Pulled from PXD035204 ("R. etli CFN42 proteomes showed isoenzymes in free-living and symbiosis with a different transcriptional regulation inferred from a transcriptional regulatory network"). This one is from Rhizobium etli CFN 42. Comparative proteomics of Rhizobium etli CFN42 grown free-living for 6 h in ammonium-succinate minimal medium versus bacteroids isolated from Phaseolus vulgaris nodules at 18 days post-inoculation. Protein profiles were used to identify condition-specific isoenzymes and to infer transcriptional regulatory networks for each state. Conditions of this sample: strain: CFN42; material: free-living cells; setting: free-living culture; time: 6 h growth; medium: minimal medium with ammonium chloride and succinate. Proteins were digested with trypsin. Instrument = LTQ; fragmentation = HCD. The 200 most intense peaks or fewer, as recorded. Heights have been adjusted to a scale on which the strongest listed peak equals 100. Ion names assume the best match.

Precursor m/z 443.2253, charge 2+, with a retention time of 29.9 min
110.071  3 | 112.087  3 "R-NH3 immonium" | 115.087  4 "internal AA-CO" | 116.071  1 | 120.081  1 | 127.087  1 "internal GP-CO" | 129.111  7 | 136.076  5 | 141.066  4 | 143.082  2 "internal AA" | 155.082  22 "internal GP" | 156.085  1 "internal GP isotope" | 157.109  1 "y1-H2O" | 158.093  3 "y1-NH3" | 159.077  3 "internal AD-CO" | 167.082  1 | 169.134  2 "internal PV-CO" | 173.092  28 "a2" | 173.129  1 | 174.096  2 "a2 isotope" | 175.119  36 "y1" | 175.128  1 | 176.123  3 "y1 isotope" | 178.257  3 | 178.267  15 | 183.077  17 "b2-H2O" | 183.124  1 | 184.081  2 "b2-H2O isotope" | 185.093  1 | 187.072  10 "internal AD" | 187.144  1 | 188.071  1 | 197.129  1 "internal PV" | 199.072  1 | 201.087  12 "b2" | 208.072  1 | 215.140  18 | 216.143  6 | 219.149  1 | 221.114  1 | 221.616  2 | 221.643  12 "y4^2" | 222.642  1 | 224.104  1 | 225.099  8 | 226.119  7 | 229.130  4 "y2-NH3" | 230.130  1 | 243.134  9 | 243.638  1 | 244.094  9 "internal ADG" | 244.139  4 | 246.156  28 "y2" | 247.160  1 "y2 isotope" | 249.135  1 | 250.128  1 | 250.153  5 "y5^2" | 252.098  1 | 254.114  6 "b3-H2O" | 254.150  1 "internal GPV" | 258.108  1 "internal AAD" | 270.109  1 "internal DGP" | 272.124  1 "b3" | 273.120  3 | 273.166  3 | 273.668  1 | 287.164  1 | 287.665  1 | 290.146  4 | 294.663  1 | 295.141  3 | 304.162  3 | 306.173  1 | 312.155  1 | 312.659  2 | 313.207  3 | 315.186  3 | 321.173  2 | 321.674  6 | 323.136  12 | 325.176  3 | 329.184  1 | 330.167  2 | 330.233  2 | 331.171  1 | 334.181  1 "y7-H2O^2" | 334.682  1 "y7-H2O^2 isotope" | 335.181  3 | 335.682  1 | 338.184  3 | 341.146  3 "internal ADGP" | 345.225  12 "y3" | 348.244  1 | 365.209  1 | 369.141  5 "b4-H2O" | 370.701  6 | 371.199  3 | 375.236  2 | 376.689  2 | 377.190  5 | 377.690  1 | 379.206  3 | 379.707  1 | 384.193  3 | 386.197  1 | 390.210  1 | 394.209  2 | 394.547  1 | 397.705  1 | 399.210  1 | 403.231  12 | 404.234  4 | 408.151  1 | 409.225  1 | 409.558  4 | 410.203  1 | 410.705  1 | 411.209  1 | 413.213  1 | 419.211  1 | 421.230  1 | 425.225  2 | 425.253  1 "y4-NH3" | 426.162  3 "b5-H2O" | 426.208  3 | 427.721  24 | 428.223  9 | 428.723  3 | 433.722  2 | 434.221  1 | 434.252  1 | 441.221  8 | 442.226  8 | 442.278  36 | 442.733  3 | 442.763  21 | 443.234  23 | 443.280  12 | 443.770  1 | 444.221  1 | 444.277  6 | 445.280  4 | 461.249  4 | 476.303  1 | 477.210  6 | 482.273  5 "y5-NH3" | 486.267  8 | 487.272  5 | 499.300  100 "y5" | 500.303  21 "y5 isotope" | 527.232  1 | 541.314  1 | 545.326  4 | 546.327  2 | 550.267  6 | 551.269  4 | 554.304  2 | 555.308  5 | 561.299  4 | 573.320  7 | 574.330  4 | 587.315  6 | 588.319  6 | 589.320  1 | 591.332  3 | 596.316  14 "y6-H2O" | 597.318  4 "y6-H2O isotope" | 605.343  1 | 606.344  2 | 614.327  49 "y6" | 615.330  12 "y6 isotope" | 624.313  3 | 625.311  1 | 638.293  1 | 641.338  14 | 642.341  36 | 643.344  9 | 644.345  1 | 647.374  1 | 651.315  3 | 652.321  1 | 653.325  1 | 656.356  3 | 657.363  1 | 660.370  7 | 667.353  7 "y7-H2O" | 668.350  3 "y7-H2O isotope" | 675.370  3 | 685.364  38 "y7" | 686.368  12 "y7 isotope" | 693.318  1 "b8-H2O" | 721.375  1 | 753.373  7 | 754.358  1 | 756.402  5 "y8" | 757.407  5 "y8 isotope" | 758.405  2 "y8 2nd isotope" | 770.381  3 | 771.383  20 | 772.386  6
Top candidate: EAADGPVAR
How sure: 0.99
Precursor error: +1.0 ppm; Matched intensity: 46%; Backbone bonds with an ion: 8 of 8; From protein: Hypothetical conserved protein (RHE_CH01182, Q2KAZ9); Residues: 33-41